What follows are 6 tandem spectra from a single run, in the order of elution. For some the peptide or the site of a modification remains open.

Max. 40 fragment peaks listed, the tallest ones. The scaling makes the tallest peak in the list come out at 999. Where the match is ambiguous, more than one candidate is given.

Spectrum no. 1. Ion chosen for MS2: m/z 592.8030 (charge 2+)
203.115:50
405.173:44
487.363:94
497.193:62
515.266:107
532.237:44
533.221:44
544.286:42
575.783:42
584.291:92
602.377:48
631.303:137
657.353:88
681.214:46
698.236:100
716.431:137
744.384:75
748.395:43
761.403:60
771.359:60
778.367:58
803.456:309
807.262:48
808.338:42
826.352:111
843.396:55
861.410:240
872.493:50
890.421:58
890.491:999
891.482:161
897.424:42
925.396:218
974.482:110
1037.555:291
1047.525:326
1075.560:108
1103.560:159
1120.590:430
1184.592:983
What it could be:
1. M(ox)FSSNDKVIK, 99%
Peak annotations:
487.363,y4
602.377,y5
716.431,y6
803.456,y7
890.491,y8
1037.555,y9
698.236,b6
826.352,b7
925.396,b8
872.493,y8-18
405.173,b4-64
681.214,b6-17
808.338,b7-18
861.410,b8-64
974.482,b9-64
584.291,prec-17^2
1184.592,prec

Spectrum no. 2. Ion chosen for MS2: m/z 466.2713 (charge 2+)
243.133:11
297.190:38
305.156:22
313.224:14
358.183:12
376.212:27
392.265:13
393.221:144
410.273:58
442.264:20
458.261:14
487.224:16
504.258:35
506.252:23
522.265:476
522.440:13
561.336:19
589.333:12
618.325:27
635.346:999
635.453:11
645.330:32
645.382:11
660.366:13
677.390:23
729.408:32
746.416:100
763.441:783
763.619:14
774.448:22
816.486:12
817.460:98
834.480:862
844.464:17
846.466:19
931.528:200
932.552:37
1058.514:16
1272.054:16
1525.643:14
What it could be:
1. PAKIEAFR, 99%
Peak annotations:
393.221,y3
522.265,y4
635.346,y5
763.441,y6
834.480,y7
297.190,b3
410.273,b4
305.156,y2-17
504.258,y4-18
618.325,y5-17
746.416,y6-17
392.265,b4-18
931.528,prec
243.133,internal-IE
313.224,internal-AKI
442.264,internal-AKIE

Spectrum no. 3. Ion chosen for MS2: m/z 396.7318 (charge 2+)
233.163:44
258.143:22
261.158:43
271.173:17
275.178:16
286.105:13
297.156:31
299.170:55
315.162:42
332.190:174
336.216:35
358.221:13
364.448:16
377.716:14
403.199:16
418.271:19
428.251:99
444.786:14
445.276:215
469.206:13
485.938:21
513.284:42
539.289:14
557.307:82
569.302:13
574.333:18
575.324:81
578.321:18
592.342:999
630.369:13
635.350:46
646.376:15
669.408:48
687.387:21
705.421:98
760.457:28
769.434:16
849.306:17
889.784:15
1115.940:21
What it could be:
1. SLFLGQK, 90%
Peak annotations:
332.190,y3
445.276,y4
592.342,y5
705.421,y6
258.143,y2-17
315.162,y3-17
428.251,y4-17
575.324,y5-17
233.163,internal-LF-28
261.158,internal-LF
299.170,internal-LGQ

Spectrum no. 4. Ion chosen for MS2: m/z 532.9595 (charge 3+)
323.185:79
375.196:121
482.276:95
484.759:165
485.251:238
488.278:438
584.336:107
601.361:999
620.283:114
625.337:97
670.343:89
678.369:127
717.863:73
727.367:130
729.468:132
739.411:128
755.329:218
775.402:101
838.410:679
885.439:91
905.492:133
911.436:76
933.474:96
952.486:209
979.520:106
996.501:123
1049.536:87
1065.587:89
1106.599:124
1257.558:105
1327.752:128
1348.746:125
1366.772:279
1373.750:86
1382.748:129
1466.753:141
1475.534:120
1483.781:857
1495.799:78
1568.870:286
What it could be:
1. T(-h2o)EEREQIKLLNNK, 25%
2. TEE(-h2o)REQIKLLNNK, 20%
3. TEERE(-h2o)QIKLLNNK, 20%
4. TE(-h2o)EREQIKLLNNK, 20%
The site of the modification is ambiguous.
Peak annotations (top candidate):
375.196,y3
488.278,y4
601.361,y5
755.329,b6
996.501,b8
584.336,y5-17
1366.772,y11-18
1495.799,y12-18

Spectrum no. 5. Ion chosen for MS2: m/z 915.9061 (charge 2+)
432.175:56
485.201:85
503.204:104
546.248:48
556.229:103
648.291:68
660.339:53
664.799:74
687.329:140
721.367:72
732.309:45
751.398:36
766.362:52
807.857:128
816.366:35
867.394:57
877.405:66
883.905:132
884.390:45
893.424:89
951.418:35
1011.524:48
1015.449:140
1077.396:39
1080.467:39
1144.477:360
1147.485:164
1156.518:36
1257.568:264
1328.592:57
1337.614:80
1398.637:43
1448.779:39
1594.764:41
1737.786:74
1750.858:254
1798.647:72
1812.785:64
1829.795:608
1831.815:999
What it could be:
1. DTSGAAALEMM(diox)SQAM(ox)IR, 85%
2. another sequence or form, 15%
Peak annotations:
721.367,y6
884.390,y7
1015.449,y8
1144.477,y9
1257.568,y10
1328.592,y11
664.799,y11^2
807.857,y15^2
432.175,b5
503.204,b6
687.329,b8
816.366,b9
485.201,b6-18
556.229,b7-18
883.905,prec-64^2

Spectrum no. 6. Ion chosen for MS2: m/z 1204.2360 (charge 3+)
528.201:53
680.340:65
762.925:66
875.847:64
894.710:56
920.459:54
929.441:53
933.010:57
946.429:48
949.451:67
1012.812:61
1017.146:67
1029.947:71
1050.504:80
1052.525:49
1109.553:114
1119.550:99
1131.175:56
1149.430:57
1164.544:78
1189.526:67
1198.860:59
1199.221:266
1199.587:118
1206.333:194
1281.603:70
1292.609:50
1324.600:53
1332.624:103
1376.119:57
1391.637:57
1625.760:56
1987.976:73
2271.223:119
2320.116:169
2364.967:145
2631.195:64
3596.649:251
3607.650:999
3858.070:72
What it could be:
1. ITGGSHFYVSDEAQNN(-nh3)GLIDAFGALTSGNTDLSQK, 15%
2. ITGGSHFYVSDEAQN(-nh3)NGLIDAFGALTSGNTDLSQK, 15%
3. another sequence or form, 70%
The site of the modification is ambiguous.
Peak annotations (top candidate):
949.451,y9
1050.504,y10
1281.603,y25^2
1164.544,b11
1987.976,y20-17
2631.195,y26-18

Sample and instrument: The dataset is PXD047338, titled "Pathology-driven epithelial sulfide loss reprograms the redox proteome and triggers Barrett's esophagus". Origin (species): Homo sapiens. The sample: material: esophageal biopsy. Digestion: trypsin. The peptides were measured on timsTOF Pro 2.